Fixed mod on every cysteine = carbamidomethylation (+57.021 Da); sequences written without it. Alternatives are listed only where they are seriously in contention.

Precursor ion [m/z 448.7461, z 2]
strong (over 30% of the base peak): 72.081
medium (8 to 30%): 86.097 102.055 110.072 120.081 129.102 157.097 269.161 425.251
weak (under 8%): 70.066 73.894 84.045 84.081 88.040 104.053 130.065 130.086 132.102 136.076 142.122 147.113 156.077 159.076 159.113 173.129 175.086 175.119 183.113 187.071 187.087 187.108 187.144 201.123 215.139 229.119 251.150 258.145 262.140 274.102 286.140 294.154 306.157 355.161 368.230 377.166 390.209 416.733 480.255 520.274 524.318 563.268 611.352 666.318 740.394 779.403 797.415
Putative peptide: VGESVGVHL (secure)
Elemental formula: C39H65N11O13
Calculated mass: 895.4763 Da
Mass error: +1.5 ppm
Explained intensity: 79%
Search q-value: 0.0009
Source protein: H15 domain-containing protein (NEMVEDRAFT_v1g29793, A7SLB2)
Position in protein: 41-49
Protein's organism: Nematostella vectensis
Measured neutral mass: 895.478 Da
Specificity: one end was not made by the enzyme
Stretches of unproven order: none
Peak identities: immonium V (72.081), immonium E-H2O (84.045), immonium L/I (86.097), immonium E (102.055), immonium H (110.072), a2 (129.102), y1 (132.102), b2 (157.097), internal GE-CO (159.076), internal SV-CO (159.113), internal GE (187.071), internal SV (187.108), y2-H2O (251.150), a3 (258.145), y2 (269.161), internal GES (274.102), b3 (286.140), internal GVH (294.154), b4-H2O (355.161), y3 (368.230), y8-H2O^2+ (390.209), y4 (425.251), y5 (524.318), y6 (611.352), y7 (740.394), y8-H2O (779.403), y8 (797.415)

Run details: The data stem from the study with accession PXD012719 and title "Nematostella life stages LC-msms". Sample origin: Nematostella vectensis. Digested with trypsin. Fragmentation: HCD; instrument: Q Exactive.